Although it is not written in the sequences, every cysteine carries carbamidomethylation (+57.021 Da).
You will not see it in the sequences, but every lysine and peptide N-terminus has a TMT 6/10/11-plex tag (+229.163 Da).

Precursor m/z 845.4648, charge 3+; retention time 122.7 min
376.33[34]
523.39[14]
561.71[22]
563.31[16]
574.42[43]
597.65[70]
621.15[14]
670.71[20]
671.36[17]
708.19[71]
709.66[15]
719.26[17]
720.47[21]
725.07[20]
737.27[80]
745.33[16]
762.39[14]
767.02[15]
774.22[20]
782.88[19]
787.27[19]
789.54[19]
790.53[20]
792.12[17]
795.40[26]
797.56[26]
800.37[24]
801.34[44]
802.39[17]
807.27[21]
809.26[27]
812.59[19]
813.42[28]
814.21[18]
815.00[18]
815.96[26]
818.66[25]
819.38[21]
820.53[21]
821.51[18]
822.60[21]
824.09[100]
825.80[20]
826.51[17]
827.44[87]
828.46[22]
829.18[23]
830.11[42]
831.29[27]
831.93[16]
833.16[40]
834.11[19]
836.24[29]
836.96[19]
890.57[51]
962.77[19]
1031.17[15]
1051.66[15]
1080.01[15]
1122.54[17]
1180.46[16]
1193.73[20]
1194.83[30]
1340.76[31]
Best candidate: YSDLTTLVAFPSSSVYPTK
Estimated probability: 99%
Elemental formula: C112[13C]8H186N22[15N]2O35 | Theoretical neutral mass: 2533.3722 Da | Cleavages seen: 9 of 18 | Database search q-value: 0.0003 | Precursor neutral mass: 2533.373 Da | Order not shown by the fragments: Y1-L4, L7-V8, P11-V15, P17-T18
Peak identities: 376.33 (y1), 574.42 (y3), 737.27 (y4), 813.42 (y13^2+), 708.19 (b4), 809.26 (b5), 1122.54 (b8), 1193.73 (b9), 1340.76 (b10), 1080.01 (b18^2+), 819.38 (y5-NH3), 797.56 (b13-H2O^2+), 890.57 (b15-H2O^2+), 597.65 (y9^2+ or b9^2+), 671.36 (y10^2+ or b10^2+), 719.26 (b11^2+ or y4-H2O)

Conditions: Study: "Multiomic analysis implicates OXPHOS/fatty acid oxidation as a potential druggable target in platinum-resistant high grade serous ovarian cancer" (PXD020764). Sample origin: Homo sapiens. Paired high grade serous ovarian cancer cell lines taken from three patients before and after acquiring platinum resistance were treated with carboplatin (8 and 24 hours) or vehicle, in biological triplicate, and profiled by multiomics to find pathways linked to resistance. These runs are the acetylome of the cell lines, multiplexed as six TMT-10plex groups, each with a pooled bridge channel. The sample: material: cells; health: high grade serous ovarian cancer; extract: acetyl-lysine peptide enrichment (acetylome); multiplexed conditions: cell line pairs (platinum-sensitive and resistant), carboplatin 8 h, 24 h or vehicle, plus bridge channel. Digestion: trypsin. Which instrument and fragmentation? Orbitrap Fusion and CID. Fragment m/z values are accurate only to about 0.5.